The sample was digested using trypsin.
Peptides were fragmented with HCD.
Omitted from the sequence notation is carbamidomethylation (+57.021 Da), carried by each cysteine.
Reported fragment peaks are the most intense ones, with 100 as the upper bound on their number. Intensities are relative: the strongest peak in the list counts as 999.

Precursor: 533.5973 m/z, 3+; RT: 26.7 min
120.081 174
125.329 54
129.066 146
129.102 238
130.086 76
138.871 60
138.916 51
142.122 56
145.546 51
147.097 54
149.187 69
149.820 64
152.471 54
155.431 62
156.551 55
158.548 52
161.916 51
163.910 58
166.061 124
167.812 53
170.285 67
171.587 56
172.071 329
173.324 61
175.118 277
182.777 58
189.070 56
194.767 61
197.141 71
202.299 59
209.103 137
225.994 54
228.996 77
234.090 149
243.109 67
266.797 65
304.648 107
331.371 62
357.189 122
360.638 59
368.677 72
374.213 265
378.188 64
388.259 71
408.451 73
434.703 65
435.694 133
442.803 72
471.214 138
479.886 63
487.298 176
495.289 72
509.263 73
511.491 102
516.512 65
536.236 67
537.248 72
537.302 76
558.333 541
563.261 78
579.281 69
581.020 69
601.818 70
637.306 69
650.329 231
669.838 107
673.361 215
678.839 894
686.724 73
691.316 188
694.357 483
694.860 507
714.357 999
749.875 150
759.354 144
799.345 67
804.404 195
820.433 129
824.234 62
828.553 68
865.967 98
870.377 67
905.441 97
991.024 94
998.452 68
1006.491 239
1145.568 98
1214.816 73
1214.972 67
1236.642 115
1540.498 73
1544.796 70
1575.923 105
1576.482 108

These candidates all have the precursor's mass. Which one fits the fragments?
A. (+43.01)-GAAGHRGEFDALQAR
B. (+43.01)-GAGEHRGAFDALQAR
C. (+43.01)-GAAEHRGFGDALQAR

A, (+43.01)-GAAGHRGEFDALQAR.

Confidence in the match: very high
What each peak is:
- imm(F), 120.081
- internal AG, 129.066
- b(2), 172.071
- y(1), 175.118
- b(3), 243.109
- y(3)-NH3, 357.189
- y(3), 374.213
- y(4), 487.298
- y(5), 558.333
- y(11)++, 650.329
- y(12)-H2O++, 669.838
- y(6), 673.361
- y(12)++, 678.839
- y(13)++, 714.357
- y(14)++, 749.875
- y(7), 820.433
- y(9), 1006.491
- y(10)-NH3, 1145.568